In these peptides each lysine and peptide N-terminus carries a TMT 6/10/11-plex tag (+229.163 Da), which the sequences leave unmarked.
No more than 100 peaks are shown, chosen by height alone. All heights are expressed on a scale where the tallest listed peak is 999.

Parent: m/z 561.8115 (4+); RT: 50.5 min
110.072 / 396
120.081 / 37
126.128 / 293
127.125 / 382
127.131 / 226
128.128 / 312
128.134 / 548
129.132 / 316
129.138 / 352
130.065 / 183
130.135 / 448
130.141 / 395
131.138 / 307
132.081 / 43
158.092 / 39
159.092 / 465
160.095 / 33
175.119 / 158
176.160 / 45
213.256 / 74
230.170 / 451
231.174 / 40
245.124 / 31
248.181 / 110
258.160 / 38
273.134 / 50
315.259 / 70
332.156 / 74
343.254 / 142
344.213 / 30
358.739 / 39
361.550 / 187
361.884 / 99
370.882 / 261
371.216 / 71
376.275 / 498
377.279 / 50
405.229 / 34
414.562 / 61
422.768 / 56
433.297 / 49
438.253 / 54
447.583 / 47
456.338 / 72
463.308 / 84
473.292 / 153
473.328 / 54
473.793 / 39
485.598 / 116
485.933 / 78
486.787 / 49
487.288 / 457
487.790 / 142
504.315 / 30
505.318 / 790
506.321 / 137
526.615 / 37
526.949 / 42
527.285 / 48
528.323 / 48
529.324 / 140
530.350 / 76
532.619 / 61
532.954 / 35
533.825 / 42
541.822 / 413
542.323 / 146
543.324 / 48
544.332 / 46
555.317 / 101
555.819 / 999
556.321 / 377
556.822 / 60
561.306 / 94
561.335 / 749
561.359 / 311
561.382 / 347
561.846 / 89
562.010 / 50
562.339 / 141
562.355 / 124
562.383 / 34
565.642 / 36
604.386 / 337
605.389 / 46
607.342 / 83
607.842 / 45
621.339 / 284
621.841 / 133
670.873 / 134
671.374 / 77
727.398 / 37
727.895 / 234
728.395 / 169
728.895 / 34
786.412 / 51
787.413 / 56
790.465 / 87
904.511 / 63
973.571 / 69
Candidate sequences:
1. KEQEHMVNWVEK [99%]
Modified residues: only the fixed ones
Molecular formula: C92[13C]12H165N22[15N]3O27S
Calculated monoisotopic mass: 2243.2341 Da
Error: -7.7 ppm
Matched intensity: 66%
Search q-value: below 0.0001
Measured neutral mass: 2243.217 Da
Peak assignments: b5^2+ 555.82, y2 505.32, reporter ion 128.13, y1 376.28, immonium W 159.09, b4^2+ 487.29, tag ion 230.17, reporter ion 130.14, immonium H 110.07, reporter ion 130.14, reporter ion 127.13, b5^2+ 13C 556.32, reporter ion 129.14, y3 604.39, reporter ion 129.13, reporter ion 128.13, reporter ion 131.14, reporter ion 126.13, b6^2+ 621.34, b5^3+ 370.88, b8^2+ 727.90, reporter ion 127.13, b8^2+ 13C 728.40, b4^2+ 13C 487.79, y2 13C 506.32, b7^2+ 670.87, b6^2+ 13C 621.84, b8^3+ 485.60, y4 790.47, b8^3+ 13C 485.93, b7^2+ 13C 671.37, b5^3+ 13C 371.22, b4 973.57, y5 904.51, b6^3+ 414.56, b5^2+ 13C2 556.82, b3^2+ 422.77, y1 13C 377.28, b7^3+ 447.58, y3 13C 605.39, tag ion 13C 231.17, b2^2+ 358.74, b8^2+ 13C2 728.90, immonium W 13C 160.10

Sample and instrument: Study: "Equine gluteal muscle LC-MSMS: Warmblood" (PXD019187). The specimen is from Equus caballus. The proteins were cleaved with trypsin. Instrument | Q Exactive HF.